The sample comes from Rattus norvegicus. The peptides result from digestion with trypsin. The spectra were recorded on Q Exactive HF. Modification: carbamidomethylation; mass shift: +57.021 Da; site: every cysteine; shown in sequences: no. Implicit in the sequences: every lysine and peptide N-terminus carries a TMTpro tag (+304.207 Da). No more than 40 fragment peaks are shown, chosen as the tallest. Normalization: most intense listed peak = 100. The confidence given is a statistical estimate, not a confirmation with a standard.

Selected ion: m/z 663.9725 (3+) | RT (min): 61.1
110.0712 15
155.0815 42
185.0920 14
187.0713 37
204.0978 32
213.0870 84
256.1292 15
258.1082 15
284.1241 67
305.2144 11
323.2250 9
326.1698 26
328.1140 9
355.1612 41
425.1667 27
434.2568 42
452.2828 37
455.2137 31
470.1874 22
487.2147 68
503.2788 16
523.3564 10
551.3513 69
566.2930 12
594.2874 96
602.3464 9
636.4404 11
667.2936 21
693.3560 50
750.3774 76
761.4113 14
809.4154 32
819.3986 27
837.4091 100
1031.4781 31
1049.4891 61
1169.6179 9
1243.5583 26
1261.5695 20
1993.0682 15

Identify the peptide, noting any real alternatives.
ECVGSPDPDLEPGEAN
Match confidence: confident, 99%

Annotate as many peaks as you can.
  204.0978 y2
  487.2147 y5
  434.2568 b1
  594.2874 b2
  693.3560 b3
  750.3774 b4
  837.4091 b5
  1049.4891 b7
  1261.5695 b9
  187.0713 y2-NH3
  470.1874 y5-NH3
  819.3986 b5-H2O
  1031.4781 b7-H2O
  1243.5583 b9-H2O
  566.2930 a2
  809.4154 a5
  155.0815 PG internal
  185.0920 SP internal
  213.0870 PD internal
  258.1082 GEA internal
  284.1241 EPG internal
  326.1698 PDL internal
  328.1140 DPD internal
  355.1612 PGEA internal
  425.1667 PDPD internal
  455.2137 PDLE internal
  667.2936 PDPDLE internal
  305.2144 tag ion

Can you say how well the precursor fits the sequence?
The calculated m/z comes out at 663.9725, for an error of -0.1 ppm.

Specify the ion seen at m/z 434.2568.
The ion observed at m/z 434.2568 is b1. It represents the first residue (E), charge 1+.

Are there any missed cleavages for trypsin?
No missed sites.

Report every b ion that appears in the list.
b1, b2, b3, b4, b5, b7 and b9.